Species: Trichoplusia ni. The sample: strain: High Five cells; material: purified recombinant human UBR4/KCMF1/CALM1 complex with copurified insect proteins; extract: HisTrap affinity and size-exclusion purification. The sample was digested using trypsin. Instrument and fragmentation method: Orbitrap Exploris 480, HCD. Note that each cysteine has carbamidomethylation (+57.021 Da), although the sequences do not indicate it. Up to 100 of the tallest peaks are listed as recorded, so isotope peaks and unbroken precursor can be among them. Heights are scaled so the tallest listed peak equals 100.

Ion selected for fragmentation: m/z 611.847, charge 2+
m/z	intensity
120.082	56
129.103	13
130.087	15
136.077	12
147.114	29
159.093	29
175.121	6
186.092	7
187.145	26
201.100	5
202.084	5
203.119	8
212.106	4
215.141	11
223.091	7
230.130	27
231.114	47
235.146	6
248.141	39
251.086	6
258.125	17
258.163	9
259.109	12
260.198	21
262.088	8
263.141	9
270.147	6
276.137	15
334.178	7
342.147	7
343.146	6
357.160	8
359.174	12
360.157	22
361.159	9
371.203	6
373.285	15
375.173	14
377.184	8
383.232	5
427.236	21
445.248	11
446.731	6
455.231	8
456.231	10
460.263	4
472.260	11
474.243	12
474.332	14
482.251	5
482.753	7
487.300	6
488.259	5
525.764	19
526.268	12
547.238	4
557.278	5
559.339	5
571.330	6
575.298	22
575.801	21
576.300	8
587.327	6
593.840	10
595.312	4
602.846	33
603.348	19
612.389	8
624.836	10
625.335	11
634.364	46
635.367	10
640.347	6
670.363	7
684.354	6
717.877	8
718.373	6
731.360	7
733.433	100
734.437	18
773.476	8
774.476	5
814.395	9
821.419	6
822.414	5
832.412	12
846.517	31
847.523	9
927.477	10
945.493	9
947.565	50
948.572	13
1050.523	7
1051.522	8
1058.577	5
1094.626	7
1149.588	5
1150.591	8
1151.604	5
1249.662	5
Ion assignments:
147.114 → y1 +K
260.198 → y2 +L
373.285 → y3 +L
474.332 → y4 +T
634.364 → y5 +C
733.433 → y6 +V
846.517 → y7 +I
947.565 → y8 +T
1094.626 → y9 +F
276.137 → b2 +QF
377.184 → b3 +T
129.103 → y1-H2O
130.087 → y1-NH3
258.125 → b2-H2O
259.109 → b2-NH3
359.174 → b3-H2O
360.157 → b3-NH3
472.260 → b4-H2O
571.330 → b5-H2O
731.360 → b6-H2O
832.412 → b7-H2O
945.493 → b8-H2O
1058.577 → b9-H2O
248.141 → a2
602.846 → precursor-H2O^2+
187.145 → internal TI-CO
215.141 → internal TI
262.088 → internal CT
343.146 → internal VCT-H2O
357.160 → internal CTL-H2O
361.159 → internal VCT
375.173 → internal CTL
474.243 → internal TIVC
488.259 → internal CTLL
120.082 → imm F
603.348 → precursor-H2O^2+ M+1
635.367 → y5 M+1
734.437 → y6 M+1
847.523 → y7 M+1
948.572 → y8 M+1
What it could be:
1. QFTIVCTLLK | very high
Mods: only the fixed ones | Explained intensity: 58% | Bond coverage: 9 of 9 | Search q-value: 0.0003 | From protein: Interferon-inducible double-stranded RNA-dependent protein kinase activator A homolog isoform X1 (LOC113498572, A0A7E5W1E9) | Organism: Trichoplusia ni